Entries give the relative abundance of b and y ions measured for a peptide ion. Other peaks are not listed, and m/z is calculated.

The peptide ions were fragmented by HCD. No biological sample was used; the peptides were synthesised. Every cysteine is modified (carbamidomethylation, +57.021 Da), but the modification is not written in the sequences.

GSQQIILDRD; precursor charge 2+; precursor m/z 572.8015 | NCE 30
145.0608/6% b2
273.1194/9% b3
290.1459/26% y2
316.1741/2% y5(2+)
401.1779/20% b4
405.1729/23% y3
436.7455/2% y7(2+)
500.7747/4% y8(2+)
514.2620/13% b5
518.2569/54% y4
627.3461/5% b6
631.3409/100% y5
740.4301/2% b7
744.4250/54% y6
855.4570/8% b8
872.4836/38% y7
1000.5422/2% y8

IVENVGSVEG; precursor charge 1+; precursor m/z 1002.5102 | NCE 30
205.0819/8% y2
213.1598/56% b2
304.1503/4% y3
342.2024/34% b3
448.2038/4% y5
456.2453/100% b4
547.2722/12% y6
555.3137/66% b5
612.3351/8% b6
661.3151/4% y7
699.3672/16% b7
798.4356/6% b8
927.4782/6% b9

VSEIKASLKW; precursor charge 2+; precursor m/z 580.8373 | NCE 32
187.1077/45% b2
205.0972/100% y1
316.1503/48% b3
333.1921/48% y2
366.7238/3% y6(2+)
423.2658/15% y7(2+)
429.2344/17% b4
446.2762/7% y3
478.7924/27% b9(2+)
487.7871/34% y8(2+)
531.3031/90% y9(2+)
533.3082/19% y4
557.3293/8% b5
604.3453/37% y5
628.3665/31% b6
715.3985/35% b7
732.4403/72% y6
828.4825/42% b8
845.5244/42% y7
956.5775/26% b9
974.5670/46% y8
1061.5990/44% y9

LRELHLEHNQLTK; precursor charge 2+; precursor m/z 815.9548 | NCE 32
147.1128/5% y1
248.1605/10% y2
270.1924/5% b2
361.2445/12% y3
399.2350/3% b3
489.3031/7% y4
512.3191/8% b4
514.7855/12% b8(2+)
571.8069/42% b9(2+)
603.3461/13% y5
635.8362/100% b10(2+)
649.3780/16% b5
692.3782/51% b11(2+)
740.4050/16% y6
742.9020/22% b12(2+)
759.4128/3% y12(2+)
762.4621/18% b6
869.4476/12% y7
891.5047/39% b7
982.5316/9% y8
1028.5636/22% b8
1119.5906/6% y9
1142.6066/10% b9
1270.6650/9% b10
1361.7172/6% y11
1383.7491/5% b11

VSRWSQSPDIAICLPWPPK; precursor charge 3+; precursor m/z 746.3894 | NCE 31
147.1128/8% y1
171.1128/1% y3(2+)
187.1077/4% b2
244.1656/16% y2
312.6788/1% y5(2+)
341.2183/100% y3
343.2088/6% b3
369.2209/2% y6(2+)
372.6930/2% b6(2+)
416.2090/4% b7(2+)
449.2362/2% y7(2+)
464.7354/2% b8(2+)
505.7782/3% y8(2+)
522.2489/19% b9(2+)
527.2977/4% y4
578.7909/12% b10(2+)
614.3094/12% b11(2+)
616.3202/4% b5
624.3504/33% y5
670.8515/2% b12(2+)
703.8787/2% y12(2+)
737.4344/15% y6
744.3787/15% b6
750.8668/3% b13(2+)
831.4108/30% b7
897.4651/49% y7
928.4636/1% b8
997.5013/2% b17(2+)
1010.5492/32% y8
1043.4905/48% b9
1069.5463/3% y18(2+)
1081.5863/30% y9
1156.5746/9% b10
1194.6704/5% y10
1227.6117/21% b11
1309.6973/4% y11
1340.6957/5% b12
1406.7501/3% y12
1613.8104/2% b14

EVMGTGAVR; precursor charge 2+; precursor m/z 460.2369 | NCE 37
175.1190/100% y1
229.1183/14% b2
274.1874/6% y2
345.2245/4% y3
402.2459/30% y4
503.2936/19% y5
560.3151/99% y6
691.3556/91% y7